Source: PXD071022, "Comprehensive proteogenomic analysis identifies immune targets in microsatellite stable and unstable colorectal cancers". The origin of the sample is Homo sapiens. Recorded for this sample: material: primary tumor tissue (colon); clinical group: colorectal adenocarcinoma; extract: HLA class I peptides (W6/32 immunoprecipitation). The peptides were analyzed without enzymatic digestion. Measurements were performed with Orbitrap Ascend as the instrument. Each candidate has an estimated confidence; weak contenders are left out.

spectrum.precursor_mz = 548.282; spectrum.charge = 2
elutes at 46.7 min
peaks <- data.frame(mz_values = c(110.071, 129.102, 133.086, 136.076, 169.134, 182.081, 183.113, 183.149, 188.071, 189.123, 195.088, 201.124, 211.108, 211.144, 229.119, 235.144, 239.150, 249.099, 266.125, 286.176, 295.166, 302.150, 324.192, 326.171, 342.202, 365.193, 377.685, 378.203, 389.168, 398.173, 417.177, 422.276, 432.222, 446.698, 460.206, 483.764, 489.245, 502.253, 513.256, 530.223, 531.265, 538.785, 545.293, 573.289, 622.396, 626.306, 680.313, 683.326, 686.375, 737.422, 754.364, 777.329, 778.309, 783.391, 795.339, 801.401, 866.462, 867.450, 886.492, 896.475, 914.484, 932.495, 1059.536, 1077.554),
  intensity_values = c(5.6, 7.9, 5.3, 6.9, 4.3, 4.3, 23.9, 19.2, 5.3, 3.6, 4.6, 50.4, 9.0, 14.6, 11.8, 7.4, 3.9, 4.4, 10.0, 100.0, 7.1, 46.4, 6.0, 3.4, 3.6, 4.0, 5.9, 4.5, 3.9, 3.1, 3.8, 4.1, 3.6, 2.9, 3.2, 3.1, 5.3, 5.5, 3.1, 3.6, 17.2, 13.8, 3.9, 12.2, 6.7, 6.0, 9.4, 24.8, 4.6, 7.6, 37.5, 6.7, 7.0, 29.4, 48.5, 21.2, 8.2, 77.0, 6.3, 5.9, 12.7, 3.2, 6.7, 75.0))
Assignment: EVLAGHGHLY, 0.99
Modifications: none | Formula: C50H74N14O14 | Monoisotopic mass: 1094.5509 Da | Matched intensity: 39% | Bonds covered: 9 of 9 | From protein: Fatty acid synthase (FASN, P49327) | Measured neutral mass: 1094.549 Da | Order not shown by the fragments: none
Annotated peaks: H immonium at 110.071, Y immonium at 136.076, y_1 at 182.081, a_2 at 201.124, b_2-H2O at 211.108, b_2 at 229.119, y_2 at 295.166, b_3-H2O at 324.192, b_3 at 342.202, y_7 2+ at 377.685, internal-GHGH at 389.168, y_3 at 432.222, y_9 2+ at 483.764, y_4 at 489.245, y_5 at 626.306, y_6 at 683.326, y_7 at 754.364, b_8-H2O at 783.391, b_8 at 801.401, y_8 at 867.450, a_9 at 886.492, b_9-H2O at 896.475, b_9 at 914.484
Likely also present: HQVGSGNDPW/2 at m/z 548.74, with b_2 at 266.125, y_2 at 302.150, b_3 at 365.193, y_3 at 417.177, b_7 at 680.313, b_8 at 795.339